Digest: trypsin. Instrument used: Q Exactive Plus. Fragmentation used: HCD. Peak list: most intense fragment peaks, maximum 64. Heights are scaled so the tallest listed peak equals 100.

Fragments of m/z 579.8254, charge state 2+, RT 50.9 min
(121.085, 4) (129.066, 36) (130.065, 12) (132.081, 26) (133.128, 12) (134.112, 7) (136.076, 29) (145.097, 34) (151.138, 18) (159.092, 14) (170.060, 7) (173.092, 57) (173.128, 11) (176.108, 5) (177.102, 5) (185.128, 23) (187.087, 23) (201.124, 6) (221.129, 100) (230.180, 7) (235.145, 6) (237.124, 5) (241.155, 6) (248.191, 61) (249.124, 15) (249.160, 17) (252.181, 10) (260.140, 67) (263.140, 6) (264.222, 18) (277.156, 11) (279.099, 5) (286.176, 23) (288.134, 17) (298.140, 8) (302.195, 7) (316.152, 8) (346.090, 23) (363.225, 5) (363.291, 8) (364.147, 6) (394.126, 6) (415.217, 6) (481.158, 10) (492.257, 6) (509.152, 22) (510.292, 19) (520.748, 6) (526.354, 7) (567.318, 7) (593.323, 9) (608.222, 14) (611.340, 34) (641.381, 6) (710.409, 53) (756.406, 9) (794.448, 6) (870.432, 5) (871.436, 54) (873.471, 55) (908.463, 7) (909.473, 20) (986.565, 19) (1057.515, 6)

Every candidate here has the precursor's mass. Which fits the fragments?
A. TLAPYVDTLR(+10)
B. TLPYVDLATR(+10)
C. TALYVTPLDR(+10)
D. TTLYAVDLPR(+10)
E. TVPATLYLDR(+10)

TALYVTPLDR(+10), candidate C.

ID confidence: 99%
Annotation: 136.076 = imm(Y); 145.097 = a2; 173.092 = b2; 185.128 = y1; 286.176 = b3; 510.292 = y4; 593.323 = y5-H2O; 611.340 = y5; 710.409 = y6; 873.471 = y7; 986.565 = y8